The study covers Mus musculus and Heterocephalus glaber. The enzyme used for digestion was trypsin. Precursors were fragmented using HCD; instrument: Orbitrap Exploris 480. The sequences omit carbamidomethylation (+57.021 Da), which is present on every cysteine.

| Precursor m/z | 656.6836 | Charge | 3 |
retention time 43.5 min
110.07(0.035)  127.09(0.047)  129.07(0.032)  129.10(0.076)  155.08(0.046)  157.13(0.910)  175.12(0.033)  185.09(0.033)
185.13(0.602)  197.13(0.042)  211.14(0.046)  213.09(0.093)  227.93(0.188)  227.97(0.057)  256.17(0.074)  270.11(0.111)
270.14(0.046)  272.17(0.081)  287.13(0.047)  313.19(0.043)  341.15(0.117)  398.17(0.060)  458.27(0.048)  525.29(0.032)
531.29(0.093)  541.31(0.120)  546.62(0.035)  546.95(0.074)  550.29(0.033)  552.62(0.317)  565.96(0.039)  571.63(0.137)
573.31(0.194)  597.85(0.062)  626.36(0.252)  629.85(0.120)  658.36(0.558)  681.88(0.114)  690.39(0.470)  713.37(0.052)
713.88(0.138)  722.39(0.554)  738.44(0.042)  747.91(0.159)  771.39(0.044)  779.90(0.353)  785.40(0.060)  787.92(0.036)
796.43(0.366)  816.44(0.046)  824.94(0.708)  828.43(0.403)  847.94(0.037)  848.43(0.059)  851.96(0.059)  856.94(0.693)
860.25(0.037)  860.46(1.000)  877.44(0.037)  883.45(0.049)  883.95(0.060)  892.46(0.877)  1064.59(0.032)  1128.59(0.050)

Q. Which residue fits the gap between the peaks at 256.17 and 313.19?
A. The two peaks differ by 57.02; this matches glycine (G), residue mass 57.02.

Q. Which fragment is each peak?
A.
mz,ion
175.12,y1 +R
272.17,y2 +P
458.27,y7++
573.31,y9++ +TE
629.85,y10++ +I
658.36,y11++ +G
722.39,y12++ +Q
779.90,y13++ +D
828.43,y14++ +P
856.94,y15++ +G
571.63,y15+++
892.46,y16++ +A
185.13,b2 +AL
256.17,b3 +A
313.19,b4 +G
525.29,y4-NH3
738.44,y6-CH4SO
1128.59,y9-NH3
541.31,y9-CH4SO++
597.85,y10-CH4SO++
626.36,y11-CH4SO++
690.39,y12-CH4SO++
713.88,y12-NH3++
771.39,y13-NH3++
796.43,y14-CH4SO++
824.94,y15-CH4SO++
847.94,y15-H2O++
848.43,y15-NH3++
860.46,y16-CH4SO++
883.45,y16-H2O++
883.95,y16-NH3++
157.13,a2
127.09,int GP-CO
129.07,int AG
155.08,int GP
185.09,int PD-CO
213.09,int PD
270.11,int GPD
341.15,int PDQ
398.17,int GPDQ

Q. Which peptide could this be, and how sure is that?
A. ALAGPDQGITEILM(+15.99)NRPR
Estimated probability: 99%